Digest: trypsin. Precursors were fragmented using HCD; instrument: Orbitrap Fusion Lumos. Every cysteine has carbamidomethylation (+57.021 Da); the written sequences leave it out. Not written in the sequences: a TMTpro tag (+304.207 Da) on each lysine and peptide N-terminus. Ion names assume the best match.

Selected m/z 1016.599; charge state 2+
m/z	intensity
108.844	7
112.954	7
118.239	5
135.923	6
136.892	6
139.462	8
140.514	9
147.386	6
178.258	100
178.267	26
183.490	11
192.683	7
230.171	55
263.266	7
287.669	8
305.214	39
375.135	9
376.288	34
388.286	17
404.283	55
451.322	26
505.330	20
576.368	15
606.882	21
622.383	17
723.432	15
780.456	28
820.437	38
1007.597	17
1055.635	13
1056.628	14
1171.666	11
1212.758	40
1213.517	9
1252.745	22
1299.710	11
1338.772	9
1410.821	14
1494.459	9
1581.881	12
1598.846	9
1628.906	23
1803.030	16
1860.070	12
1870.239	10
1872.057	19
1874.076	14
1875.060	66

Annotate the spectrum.
y(1) +K at 451.322, y(3) +GN at 622.383, y(4) +T at 723.432, y(5) +G at 780.456, y(6) +K at 1212.758, y(6)++ at 606.882, y(10) at 1628.906, b(1) +V at 404.283, b(2) +T at 505.330, b(3) +A at 576.368, b(5) +ED at 820.437, b(6) +K at 1252.745, b(8) +GT at 1410.821, b(10) +GN at 1581.881, a(1) at 376.288, parent-H2O++ at 1007.597, whole tag at 305.214

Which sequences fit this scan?
VTAEDKGTGNK
Match probability: 0.99

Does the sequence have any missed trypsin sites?
Count: 1. Location: after K6.

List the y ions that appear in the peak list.
y1, y3, y4, y5, y6 and y10.

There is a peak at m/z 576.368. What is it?
For m/z 576.368, the assignment is b(3): the first 3 residues (VTA), charge 1+.